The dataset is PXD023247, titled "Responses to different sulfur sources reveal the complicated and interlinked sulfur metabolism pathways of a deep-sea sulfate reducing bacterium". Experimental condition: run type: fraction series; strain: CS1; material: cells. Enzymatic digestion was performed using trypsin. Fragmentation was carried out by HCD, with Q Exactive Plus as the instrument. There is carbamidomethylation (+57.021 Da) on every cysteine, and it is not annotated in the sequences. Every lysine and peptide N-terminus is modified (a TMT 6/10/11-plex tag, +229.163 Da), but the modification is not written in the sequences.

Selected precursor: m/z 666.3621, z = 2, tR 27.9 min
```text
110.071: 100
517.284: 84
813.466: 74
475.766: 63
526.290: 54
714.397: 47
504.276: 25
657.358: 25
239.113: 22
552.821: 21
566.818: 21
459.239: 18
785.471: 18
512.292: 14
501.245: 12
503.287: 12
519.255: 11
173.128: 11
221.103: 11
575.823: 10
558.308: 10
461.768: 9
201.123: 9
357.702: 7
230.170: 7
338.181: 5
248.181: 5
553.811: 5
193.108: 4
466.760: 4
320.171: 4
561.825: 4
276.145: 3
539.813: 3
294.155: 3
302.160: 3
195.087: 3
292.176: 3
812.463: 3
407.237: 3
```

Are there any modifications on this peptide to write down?
None to report.

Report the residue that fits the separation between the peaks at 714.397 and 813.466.
The distance between the peaks is 99.069, which fits the residue mass of valine (V), 99.068.

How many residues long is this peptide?
Its length is 11 residues.

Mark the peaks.
110.071 [Imm-H]; 173.128 [internal TV-CO]; 201.123 [internal TV]; 221.103 [internal HT-H2O]; 230.170 [whole tag]; 239.113 [internal HT]; 294.155 [internal GVH]; 320.171 [internal VHT-H2O]; 338.181 [internal VHT]; 459.239 [b3]; 466.760 [b8-H2O++]; 475.766 [b8++]; 501.245 [y4-H2O]; 517.284 [b9-H2O++]; 519.255 [y4]; 526.290 [b9++]; 558.308 [b4]; 566.818 [b10-H2O++]; 575.823 [b10++]; 657.358 [parent-H2O++]; 714.397 [b6]; 785.471 [a7]; 813.466 [b7]

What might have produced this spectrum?
1. GGDVVGVHTVY	99%

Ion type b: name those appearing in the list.
b3, b4, b6, b7, b8, b9 and b10.